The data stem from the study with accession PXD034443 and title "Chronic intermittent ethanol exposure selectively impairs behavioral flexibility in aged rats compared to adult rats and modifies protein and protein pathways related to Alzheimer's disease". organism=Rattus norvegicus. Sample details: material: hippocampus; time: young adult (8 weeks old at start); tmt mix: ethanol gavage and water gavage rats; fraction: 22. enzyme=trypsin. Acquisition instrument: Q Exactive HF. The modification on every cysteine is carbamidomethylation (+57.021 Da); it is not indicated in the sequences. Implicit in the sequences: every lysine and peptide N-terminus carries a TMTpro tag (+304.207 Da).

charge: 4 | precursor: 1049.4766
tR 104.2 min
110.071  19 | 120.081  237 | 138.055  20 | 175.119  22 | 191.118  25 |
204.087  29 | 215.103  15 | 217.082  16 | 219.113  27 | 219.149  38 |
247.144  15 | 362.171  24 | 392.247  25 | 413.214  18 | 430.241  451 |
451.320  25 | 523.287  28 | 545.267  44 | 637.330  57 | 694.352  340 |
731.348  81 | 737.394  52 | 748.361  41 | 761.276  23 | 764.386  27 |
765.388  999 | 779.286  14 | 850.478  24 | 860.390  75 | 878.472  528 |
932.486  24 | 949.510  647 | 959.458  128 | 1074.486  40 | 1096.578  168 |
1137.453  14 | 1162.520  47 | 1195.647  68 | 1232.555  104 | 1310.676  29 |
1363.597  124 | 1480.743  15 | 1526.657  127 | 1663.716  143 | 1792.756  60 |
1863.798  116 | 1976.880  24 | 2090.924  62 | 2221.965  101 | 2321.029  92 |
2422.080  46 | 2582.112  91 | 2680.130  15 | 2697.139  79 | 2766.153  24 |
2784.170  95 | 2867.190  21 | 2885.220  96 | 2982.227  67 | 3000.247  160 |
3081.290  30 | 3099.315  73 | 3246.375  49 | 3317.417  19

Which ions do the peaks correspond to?
  175.119 y1 +R
  430.241 y4 +PTG
  545.267 y5 +D
  731.348 y6 +W
  860.390 y7 +E
  959.458 y8 +V
  1074.486 y9 +D
  1232.555 y11 +AS
  1363.597 y12 +M
  1526.657 y13 +Y
  1663.716 y14 +H
  1792.756 y15 +E
  1863.798 y16 +A
  1976.880 y17 +I
  2090.924 y18 +N
  2221.965 y19 +M
  2321.029 y20 +V
  2422.080 y21 +T
  2582.112 y22 +C
  2697.139 y23 +D
  2784.170 y24 +S
  2885.220 y25 +T
  3000.247 y26 +D
  3099.315 y27 +V
  3246.375 y28 +F
  3317.417 y29 +A
  392.247 b1 +S
  523.287 b2 +M
  637.330 b3 +N
  694.352 b4 +G
  765.388 b5 +A
  878.472 b6 +L
  949.510 b7 +A
  1096.578 b8 +F
  1195.647 b9 +V
  1310.676 b10 +D
  413.214 y4-NH3
  2680.130 y23-NH3
  2766.153 y24-H2O
  2867.190 y25-H2O
  2982.227 y26-H2O
  3081.290 y27-H2O
  748.361 b5-NH3
  932.486 b7-NH3
  1480.743 b12-H2O
  737.394 a5
  850.478 a6
  191.118 internal AF-CO
  215.103 internal VD
  217.082 internal DT
  219.113 internal AF
  219.149 internal FV-CO
  247.144 internal FV
  362.171 internal FVD
  110.071 immonium H
  120.081 immonium F

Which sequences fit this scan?
SMNGALAFVDTSDCTVMNIAEHYMASDVEWDPTGR - 99%

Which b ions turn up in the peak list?
b1, b2, b3, b4, b5, b6, b7, b8, b9 and b10.

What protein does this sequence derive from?
Eukaryotic translation initiation factor 3 subunit B (Eif3b, Q4G061), residues 613 to 647.

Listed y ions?
y1, y4, y5, y6, y7, y8, y9, y11, y12, y13, y14, y15, y16, y17, y18, y19, y20, y21, y22, y23, y24, y25, y26, y27, y28 and y29.